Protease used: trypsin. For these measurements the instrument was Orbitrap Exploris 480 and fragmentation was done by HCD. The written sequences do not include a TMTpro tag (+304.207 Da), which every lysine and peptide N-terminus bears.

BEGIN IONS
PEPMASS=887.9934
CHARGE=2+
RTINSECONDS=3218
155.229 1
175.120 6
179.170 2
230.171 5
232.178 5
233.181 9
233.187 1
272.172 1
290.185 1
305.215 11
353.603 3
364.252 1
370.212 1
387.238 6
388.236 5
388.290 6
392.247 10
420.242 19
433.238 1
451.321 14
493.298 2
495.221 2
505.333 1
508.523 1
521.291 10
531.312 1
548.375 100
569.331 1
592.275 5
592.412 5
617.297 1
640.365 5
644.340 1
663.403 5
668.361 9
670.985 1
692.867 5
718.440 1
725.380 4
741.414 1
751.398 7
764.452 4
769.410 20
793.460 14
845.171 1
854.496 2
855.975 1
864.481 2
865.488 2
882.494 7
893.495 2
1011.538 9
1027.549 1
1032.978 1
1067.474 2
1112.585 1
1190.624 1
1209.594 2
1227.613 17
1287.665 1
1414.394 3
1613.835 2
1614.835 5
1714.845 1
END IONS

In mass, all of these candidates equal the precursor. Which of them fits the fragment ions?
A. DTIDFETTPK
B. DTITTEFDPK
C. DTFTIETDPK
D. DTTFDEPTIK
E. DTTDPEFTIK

C = DTFTIETDPK. b and y ions matched: 5 for A, 7 for B, 13 for C, 4 for D and 3 for E.

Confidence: confident
Matched peaks:
305.215 tag ion
392.247 a1+
420.242 b1+
451.321 y1+
493.298 a2+
521.291 b2+
548.375 y2+
640.365 a3+
663.403 y3+
668.361 b3+
741.414 a4+
751.398 b4-H2O+
764.452 y4+
769.410 b4+
854.496 a5+
864.481 b5-H2O+
882.494 b5+
893.495 y5+
1011.538 b6+
1112.585 b7+
1209.594 b8-H2O+
1227.613 b8+